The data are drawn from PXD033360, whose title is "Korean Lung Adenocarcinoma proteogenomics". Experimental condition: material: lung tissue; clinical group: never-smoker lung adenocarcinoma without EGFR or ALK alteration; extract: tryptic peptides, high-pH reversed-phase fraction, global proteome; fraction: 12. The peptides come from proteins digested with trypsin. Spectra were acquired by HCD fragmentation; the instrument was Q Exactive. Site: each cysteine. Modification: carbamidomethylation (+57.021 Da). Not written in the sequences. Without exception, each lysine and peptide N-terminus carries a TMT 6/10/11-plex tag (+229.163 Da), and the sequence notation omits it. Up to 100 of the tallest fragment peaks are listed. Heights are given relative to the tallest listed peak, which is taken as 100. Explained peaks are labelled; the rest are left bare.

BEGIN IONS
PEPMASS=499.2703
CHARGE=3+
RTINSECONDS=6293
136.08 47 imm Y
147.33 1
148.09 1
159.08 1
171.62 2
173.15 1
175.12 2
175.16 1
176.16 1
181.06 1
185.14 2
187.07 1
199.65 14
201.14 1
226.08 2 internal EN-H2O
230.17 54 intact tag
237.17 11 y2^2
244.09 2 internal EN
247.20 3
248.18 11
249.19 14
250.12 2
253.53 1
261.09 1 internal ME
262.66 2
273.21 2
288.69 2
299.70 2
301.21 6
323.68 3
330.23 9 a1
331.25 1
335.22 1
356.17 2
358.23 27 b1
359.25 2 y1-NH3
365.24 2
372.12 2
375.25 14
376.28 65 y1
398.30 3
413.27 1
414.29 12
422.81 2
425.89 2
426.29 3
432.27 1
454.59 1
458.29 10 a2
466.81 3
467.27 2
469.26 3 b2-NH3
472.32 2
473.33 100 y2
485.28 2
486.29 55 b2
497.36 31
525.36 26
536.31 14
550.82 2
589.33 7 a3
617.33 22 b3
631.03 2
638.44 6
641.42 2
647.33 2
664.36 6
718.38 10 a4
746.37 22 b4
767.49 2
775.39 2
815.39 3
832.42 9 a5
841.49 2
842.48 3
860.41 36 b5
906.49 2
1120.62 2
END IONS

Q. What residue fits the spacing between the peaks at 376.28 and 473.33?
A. The peaks are 97.05 apart, matching proline (P) with residue mass 97.05.

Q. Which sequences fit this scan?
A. QQMENYPK
Posterior probability: 99%

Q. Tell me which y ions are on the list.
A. y1 and y2.

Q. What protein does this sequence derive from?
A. CD63 antigen (CD63, P08962), residues 121 to 128.

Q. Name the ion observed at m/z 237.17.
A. m/z 237.17 is y2^2: the last 2 residues (PK), charge 2+.